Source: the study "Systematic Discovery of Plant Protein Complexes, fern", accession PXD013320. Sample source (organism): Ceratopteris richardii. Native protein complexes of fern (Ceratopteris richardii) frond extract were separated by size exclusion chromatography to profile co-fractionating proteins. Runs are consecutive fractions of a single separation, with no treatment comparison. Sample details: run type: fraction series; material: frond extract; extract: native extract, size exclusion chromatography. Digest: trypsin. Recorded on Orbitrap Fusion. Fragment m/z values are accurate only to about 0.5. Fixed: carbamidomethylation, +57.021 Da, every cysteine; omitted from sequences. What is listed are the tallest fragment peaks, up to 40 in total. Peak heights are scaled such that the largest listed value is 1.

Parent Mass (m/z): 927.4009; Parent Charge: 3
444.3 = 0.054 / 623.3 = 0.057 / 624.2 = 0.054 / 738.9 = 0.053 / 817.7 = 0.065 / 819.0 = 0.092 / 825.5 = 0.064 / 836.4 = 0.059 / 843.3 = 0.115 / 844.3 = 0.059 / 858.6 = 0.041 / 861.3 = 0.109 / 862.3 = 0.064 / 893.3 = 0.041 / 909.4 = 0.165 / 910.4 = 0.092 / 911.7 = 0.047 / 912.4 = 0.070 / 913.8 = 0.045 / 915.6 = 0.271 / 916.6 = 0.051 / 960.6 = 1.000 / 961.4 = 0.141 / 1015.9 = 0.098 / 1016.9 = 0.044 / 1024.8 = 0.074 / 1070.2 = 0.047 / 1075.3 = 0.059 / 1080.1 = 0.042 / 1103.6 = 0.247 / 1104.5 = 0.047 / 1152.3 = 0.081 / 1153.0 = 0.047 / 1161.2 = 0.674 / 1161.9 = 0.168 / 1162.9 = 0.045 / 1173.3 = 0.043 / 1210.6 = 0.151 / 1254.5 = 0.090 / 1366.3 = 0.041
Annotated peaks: 623.3 [y5], 819.0 [y13^2], 960.6 [y16^2 +PGE], 1024.8 [y17^2 +Q], 1075.3 [y18^2 +T], 1103.6 [y19^2 +G], 1161.2 [y20^2 +D], 1210.6 [y21^2 +V], 1254.5 [y22^2 +S], 861.3 [b9], 1152.3 [y20-18^2], 843.3 [b9-18], 1015.9 [y17-17^2 or y17-18^2], 862.3 [b9 isotope]
Proposed peptide: DGTSVDGTQPGECGNNYELYPVDHR [99%]
Mods: only the fixed ones
Mass error: +1.0 ppm
Bond coverage: 9 of 24
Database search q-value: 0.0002
Protein: Beta-glucosidase (KP509_04G111200, A0A8T2V445)
Residues: 102-126
Species: Ceratopteris richardii
Order not fixed by the main ion series: D1-T3, P10-E12, C13-Y20, P21-R25